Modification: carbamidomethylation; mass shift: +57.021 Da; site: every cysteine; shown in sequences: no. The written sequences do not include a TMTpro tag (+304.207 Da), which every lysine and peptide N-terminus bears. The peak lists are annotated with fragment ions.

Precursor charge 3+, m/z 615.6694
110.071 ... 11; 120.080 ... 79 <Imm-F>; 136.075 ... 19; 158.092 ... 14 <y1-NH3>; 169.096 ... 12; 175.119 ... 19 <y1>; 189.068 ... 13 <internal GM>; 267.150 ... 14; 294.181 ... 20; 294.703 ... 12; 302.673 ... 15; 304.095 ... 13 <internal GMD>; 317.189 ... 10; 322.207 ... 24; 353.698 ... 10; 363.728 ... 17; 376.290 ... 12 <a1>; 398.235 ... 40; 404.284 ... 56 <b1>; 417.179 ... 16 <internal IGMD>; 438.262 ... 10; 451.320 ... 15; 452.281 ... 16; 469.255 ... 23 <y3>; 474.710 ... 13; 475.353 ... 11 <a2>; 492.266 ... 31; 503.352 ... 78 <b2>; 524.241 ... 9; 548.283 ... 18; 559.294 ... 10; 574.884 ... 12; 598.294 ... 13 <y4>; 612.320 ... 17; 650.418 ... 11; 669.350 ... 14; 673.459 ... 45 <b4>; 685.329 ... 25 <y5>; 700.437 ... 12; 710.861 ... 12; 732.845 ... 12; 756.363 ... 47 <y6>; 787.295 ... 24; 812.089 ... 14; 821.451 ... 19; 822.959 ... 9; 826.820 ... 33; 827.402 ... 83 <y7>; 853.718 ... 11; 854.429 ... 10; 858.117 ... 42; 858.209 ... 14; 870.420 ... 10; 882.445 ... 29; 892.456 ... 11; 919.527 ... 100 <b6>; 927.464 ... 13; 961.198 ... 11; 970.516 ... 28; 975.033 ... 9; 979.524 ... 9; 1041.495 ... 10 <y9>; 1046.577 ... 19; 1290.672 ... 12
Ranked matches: {"VVIGMDVAASEFFR": "99%"}
Matched intensity: 47%
Backbone bonds with an ion: 11 of 13
Protein: Alpha-enolase (ENO1, P06733)
Species: Homo sapiens
Precursor neutral mass: 1843.986 Da
Order not fixed by the main ion series: I3-G4

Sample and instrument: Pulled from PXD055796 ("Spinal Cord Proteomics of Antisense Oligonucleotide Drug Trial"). Species: Homo sapiens. Experimental condition: run type: fraction series; material: spinal cord tissue; extract: high-pH reversed-phase peptide fraction; fraction: 23. The proteins underwent trypsin digestion. Mass spectrometer: Orbitrap Astral. Fragmentation method: HCD.